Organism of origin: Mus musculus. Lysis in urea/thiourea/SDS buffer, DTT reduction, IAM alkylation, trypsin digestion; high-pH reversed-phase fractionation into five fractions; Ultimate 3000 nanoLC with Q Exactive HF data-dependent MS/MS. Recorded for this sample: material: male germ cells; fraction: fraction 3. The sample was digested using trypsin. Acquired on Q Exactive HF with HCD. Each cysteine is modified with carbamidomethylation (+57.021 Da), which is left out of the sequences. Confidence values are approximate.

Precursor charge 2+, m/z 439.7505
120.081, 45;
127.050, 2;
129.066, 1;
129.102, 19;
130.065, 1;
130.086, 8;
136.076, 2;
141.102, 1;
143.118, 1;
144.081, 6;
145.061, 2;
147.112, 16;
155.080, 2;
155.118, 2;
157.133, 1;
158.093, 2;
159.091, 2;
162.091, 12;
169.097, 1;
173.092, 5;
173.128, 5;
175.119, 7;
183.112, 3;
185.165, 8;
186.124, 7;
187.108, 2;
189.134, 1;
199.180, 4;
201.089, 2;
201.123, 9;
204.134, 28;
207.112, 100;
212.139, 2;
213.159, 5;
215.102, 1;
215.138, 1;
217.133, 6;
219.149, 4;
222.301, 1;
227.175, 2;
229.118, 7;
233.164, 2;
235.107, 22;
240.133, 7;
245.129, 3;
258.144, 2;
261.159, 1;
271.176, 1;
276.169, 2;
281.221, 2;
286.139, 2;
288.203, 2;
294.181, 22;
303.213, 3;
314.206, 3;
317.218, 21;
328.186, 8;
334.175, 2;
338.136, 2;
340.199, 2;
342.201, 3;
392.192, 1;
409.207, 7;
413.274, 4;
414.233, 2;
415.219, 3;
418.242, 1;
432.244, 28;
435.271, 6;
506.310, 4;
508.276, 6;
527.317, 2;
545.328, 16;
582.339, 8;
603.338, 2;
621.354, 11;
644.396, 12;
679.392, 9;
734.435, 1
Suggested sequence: GSILVDFK
Estimated confidence: almost certain
Monoisotopic mass: 877.4909 Da
Precursor mass error: -5.1 ppm
Explained intensity: 29%
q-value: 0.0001
Protein match: DNA helicase MCM8 (Mcm8, Q9CWV1)
Protein positions: 112-119
Precursor neutral mass: 877.486 Da
Peak labels: 120.081 Imm-F | 294.181 y2 | 129.102 y1-H2O | 147.112 y1 | 621.354 y5 | 130.086 y1-NH3 | 328.186 int(LVD) | 409.207 y3 | 240.133 b3-H2O | 508.276 y4 | 413.274 int(SILV) | 314.206 int(SIL) | 145.061 b2 | 276.169 y2-H2O | 258.144 b3 | 127.050 b2-H2O